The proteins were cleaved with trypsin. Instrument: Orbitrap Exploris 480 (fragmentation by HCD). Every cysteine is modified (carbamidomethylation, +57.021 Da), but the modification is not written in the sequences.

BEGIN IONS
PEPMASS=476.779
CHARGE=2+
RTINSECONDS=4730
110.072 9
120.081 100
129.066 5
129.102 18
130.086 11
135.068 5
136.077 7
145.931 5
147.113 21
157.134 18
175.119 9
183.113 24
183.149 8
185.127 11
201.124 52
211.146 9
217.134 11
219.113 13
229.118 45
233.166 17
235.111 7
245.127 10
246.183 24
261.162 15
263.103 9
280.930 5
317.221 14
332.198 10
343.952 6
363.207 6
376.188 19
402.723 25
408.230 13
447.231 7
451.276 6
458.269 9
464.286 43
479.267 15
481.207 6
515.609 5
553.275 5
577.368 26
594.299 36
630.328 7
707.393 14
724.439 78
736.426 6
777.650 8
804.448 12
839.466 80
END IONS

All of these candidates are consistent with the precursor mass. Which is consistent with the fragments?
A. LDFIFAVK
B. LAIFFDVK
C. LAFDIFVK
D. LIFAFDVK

LDFIFAVK, option A.

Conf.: very strong
Fragment annotation: y1 = 147.113, y2 = 246.183, y3 = 317.221, y4 = 464.286, y5 = 577.368, y6 = 724.439, y7 = 839.466, b2 = 229.118, b3 = 376.188, y1-H2O = 129.102, y1-NH3 = 130.086, a2 = 201.124, int FA = 219.113, int FI-CO = 233.166, int FI = 261.162, int DF = 263.103, int IFA = 332.198, int FIF = 408.230, int FIFA = 479.267, F immonium = 120.081